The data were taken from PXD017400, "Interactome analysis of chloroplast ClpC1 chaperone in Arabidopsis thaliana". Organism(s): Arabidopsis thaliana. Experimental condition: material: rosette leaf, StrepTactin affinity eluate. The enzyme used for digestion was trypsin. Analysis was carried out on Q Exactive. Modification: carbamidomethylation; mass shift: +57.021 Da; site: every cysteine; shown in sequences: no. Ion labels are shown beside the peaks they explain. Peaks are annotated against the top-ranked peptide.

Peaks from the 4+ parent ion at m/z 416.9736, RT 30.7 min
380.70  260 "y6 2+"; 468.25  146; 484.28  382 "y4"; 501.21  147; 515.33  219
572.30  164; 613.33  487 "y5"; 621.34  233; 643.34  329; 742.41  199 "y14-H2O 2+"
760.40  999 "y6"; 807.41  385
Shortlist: {"YSDKGLAAVFESHLK": "60%"}
Precursor neutral mass: 1663.865 Da